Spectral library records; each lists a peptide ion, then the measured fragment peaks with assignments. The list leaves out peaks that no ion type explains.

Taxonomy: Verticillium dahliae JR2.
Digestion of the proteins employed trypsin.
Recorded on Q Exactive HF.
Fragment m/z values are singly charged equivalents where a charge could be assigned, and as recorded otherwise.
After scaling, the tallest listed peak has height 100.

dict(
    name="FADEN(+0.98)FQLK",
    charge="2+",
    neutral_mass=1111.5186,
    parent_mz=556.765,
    msms=[
    (84.045, 1, "E-H2O immonium"),
    (84.082, 5, "K-NH3 immonium"),
    (86.097, 15, "L/I immonium"),
    (101.071, 3, "Q immonium"),
    (102.056, 1, "E immonium"),
    (120.081, 100, "F immonium"),
    (129.103, 8, "y1-H2O+"),
    (130.087, 4, "y1-NH3+"),
    (147.113, 7, "y1+"),
    (159.076, 7, "int(AD-CO)"),
    (187.071, 5, "int(AD)"),
    (191.118, 43, "a2+"),
    (217.081, 1, "int(DE-CO)"),
    (219.113, 18, "b2+"),
    (242.151, 1, "int(QL)"),
    (245.077, 4, "int(DE)"),
    (260.196, 6, "y2+"),
    (276.133, 2, "int(FQ)"),
    (316.115, 2, "int(ADE)"),
    (334.139, 6, "b3+"),
    (370.244, 3, "y3-H2O+"),
    (371.231, 3, "y3-NH3+"),
    (388.256, 4, "y3+"),
    (391.159, 5, "int(N(+0.98)FQ)"),
    (535.324, 17, "y4+"),
    (650.353, 11, "y5+"),
    (761.379, 2, "y6-H2O+"),
    (779.391, 6, "y6+"),
    (894.417, 16, "y7+"),
    (965.459, 9, "y8+")
]
)
ID confidence: 99%